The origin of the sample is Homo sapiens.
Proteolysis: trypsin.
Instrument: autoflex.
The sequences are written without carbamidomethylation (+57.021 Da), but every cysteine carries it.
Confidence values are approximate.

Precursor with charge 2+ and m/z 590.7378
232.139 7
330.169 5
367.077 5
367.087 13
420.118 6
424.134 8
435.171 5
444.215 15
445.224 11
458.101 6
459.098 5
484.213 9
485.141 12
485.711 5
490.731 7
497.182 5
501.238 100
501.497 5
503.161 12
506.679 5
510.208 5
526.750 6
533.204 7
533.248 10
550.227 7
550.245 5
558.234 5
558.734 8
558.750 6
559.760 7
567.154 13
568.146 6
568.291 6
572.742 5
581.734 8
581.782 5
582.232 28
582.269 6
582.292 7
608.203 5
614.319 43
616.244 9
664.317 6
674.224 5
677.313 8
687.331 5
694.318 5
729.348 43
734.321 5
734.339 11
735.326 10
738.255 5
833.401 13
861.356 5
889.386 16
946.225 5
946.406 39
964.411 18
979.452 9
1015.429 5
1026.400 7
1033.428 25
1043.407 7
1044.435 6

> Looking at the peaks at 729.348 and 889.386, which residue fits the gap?
The observed gap, 160.038, agrees with the residue mass of cysteine (C) with carbamidomethylation, 160.031.

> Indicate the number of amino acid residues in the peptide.
It has 11 residues.

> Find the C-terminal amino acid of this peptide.
Arginine, R.

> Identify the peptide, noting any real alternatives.
1. M[Oxidation]SGCDLGPDGR [0.99]

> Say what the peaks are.
- 501.24: y5
- 729.35: y7
- 614.32: y6
- 946.41: y9
- 582.23: precursor-NH3++
- 1033.43: y10
- 889.39: y8
- 444.22: y4
- 567.15: b5
- 484.21: y5-NH3
- 581.73: precursor-H2O++
- 558.73: precursor-CH4SO++
- 232.14: y2
- 420.12: internal SGCD
- 1015.43: y10-H2O